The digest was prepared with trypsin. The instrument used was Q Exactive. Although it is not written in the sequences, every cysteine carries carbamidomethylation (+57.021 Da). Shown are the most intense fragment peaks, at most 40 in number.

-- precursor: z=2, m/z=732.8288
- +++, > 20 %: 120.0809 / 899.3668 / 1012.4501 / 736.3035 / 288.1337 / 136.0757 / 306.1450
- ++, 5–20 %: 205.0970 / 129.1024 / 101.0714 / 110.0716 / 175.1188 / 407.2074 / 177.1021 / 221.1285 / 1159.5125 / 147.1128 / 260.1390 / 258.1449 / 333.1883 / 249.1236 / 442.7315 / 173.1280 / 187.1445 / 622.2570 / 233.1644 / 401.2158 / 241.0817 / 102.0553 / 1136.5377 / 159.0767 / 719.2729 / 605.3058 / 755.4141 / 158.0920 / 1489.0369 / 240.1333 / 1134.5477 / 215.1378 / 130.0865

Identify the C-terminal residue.
Arginine, written R.

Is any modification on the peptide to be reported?
No.

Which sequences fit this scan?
{"FGTFLYNCESAR": "fairly confident"}

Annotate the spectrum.
imm E 102.06, imm F 120.08, imm Y 136.08, y1-NH3 158.09, internal GT 159.08, y1 175.12, a2 177.10, b2 205.10, internal TF-CO 221.13, internal TF 249.12, b3-H2O 288.13, b3 306.15, y3 333.19, y5 622.26, y6-NH3 719.27, y6 736.30, y7 899.37, y8 1012.45, y9 1159.51

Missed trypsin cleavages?
It has none.

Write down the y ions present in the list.
y1, y3, y5, y6, y7, y8 and y9.

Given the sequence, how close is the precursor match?
Theoretical m/z = 732.8325, thus error = -5.0 ppm.